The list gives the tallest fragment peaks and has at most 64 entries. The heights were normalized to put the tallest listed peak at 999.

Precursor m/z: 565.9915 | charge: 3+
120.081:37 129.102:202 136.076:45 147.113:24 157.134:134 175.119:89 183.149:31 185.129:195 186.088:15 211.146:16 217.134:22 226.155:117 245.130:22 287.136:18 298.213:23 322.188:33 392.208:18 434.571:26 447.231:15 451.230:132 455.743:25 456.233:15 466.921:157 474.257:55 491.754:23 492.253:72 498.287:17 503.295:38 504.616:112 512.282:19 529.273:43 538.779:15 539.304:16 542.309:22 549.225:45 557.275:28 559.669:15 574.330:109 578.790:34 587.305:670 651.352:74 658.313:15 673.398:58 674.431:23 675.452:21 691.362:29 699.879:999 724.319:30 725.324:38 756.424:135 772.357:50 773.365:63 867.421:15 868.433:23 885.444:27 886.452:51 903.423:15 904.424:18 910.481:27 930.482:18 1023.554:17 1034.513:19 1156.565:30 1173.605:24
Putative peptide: ALLPKPEGYVERAPR - high
Mods: none | Theoretical neutral mass: 1694.9468 Da | Precursor mass error: +3.5 ppm | Explained intensity: 66% | Backbone bonds with an ion: 8 of 14 | Organism: Cellulophaga lytica | Neutral mass: 1694.953 Da | Residues the ladder does not order: G8-P14
Peak labels:
y_1: 175.119
y_8 2+: 474.257
y_9 2+: 538.779
y_10: 1173.605
y_10 2+: 587.305
y_11 2+: 651.352
y_12 2+: 699.879
y_12 3+: 466.921
y_13 2+: 756.424
y_13 3+: 504.616
y_14 3+: 542.309
b_2: 185.129
b_3: 298.213
y_8-NH3: 930.482
y_10-NH3 2+: 578.790
y_12-NH3 2+: 691.362
a_2: 157.134
internal-LP-CO: 183.149
internal-LP: 211.146
internal-PK: 226.155
immonium Y: 136.076

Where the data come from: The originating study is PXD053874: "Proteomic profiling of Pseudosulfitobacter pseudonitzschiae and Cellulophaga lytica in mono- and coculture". The study covers Cellulophaga lytica and Pseudosulfitobacter pseudonitzschiae. Sample conditions: material: cells from agar colonies; medium: RMAR agar (1.2% agar). Proteins were subjected to digestion with trypsin. The fragmentation method was HCD, and the measurements were made on Orbitrap Exploris 480.